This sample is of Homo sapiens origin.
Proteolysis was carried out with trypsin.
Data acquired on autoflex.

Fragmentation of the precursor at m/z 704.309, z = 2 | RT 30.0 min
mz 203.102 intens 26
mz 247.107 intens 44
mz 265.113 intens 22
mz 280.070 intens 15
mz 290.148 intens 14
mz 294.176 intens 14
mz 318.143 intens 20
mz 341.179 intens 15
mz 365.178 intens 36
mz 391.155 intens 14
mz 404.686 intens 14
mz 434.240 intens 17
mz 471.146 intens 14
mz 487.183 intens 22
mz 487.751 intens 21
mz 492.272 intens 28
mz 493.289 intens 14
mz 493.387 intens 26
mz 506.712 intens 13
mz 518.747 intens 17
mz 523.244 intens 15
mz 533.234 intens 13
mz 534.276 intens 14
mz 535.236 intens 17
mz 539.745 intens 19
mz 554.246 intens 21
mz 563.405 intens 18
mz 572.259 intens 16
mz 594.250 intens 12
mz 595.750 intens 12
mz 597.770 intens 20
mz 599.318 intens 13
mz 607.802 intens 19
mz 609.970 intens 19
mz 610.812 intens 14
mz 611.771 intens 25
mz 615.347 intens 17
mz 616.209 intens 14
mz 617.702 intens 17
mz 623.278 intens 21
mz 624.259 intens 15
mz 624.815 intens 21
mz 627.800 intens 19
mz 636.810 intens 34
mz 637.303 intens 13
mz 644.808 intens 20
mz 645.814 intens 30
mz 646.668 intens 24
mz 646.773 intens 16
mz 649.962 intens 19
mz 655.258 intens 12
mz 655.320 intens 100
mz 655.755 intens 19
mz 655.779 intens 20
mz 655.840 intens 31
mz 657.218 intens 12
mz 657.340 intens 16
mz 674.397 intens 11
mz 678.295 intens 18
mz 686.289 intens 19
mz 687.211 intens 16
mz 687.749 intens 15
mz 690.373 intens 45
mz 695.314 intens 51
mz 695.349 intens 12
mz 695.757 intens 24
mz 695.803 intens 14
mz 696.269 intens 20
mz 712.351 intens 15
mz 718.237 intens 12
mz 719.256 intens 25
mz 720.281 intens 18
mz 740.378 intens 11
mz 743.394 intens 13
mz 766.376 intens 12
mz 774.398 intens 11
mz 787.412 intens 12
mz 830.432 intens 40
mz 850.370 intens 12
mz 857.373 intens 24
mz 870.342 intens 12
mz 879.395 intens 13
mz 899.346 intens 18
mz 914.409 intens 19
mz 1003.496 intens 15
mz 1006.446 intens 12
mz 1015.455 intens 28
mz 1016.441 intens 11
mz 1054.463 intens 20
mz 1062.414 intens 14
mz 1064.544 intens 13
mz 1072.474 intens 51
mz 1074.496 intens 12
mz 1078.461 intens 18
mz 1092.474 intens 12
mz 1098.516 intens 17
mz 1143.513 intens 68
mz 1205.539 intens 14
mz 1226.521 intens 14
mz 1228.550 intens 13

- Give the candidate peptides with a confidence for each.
  #1 YTAGSAS(+79.97)PTPTFK (confidence 98%)

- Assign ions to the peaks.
  precursor-H3PO4++	655.32
y11	1143.51
y10	1072.47
precursor-H2O++	695.31
y6	690.37
b2-H2O	247.11
y8-H3PO4	830.43
y9	1015.46
y7	857.37
y10-H3PO4++	487.75
b3-H2O	318.14
y10-H2O	1054.46
y11++	572.26
y2	294.18
y12-H2O	1226.52
precursor-NH3++	695.80
b6-H2O	533.23
b7	718.24

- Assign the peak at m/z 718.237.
  m/z 718.237 = b7; the first 7 residues (YTAGSAS), charge 1+.

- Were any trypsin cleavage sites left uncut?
  No site was missed.

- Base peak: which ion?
  The annotation at m/z 655.320 is precursor-H3PO4++, which stands for the whole peptide after loss of phosphoric acid.

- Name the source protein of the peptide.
  Bridge-like lipid transfer protein family member 1 (BLTP1, Q2LD37), residues 2597 to 2609.